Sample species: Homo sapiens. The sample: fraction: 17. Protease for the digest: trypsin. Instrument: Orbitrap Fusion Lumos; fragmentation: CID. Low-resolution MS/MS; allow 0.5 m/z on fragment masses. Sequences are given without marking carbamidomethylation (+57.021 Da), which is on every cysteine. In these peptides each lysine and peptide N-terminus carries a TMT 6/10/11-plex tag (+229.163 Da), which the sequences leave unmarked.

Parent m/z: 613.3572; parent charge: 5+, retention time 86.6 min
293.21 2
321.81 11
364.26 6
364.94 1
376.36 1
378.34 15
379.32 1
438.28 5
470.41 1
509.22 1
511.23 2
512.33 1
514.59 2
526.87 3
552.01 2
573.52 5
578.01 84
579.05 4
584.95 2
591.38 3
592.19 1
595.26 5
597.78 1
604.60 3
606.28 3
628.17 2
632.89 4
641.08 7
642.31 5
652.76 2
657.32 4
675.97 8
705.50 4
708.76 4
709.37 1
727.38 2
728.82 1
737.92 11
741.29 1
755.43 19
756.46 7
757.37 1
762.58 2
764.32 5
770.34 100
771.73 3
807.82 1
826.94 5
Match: AHFGLPSVEKEEVEGRPPIGVK [0.99]
Calculated monoisotopic mass: 3061.7533 Da
Precursor error: -1.2 ppm
Explained intensity: 53%
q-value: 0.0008
Source protein: AP-1 complex subunit mu-2 (AP1M2, Q9Y6Q5)
Precursor neutral mass: 3061.750 Da
Order taken from the database: A1-H2, F3-G4, S7-V8, E9-E11, G15-K22
What each peak is: y8++ = 526.87, y9++ = 591.38, y10++ = 641.08, y11++ = 705.50, y14+++ = 675.97, y16+++ = 737.92, b2 = 438.28, b4++ = 321.81, b5 = 755.43, b5++ = 378.34, y12++ or y17+++ = 770.34, b5 isotope = 756.46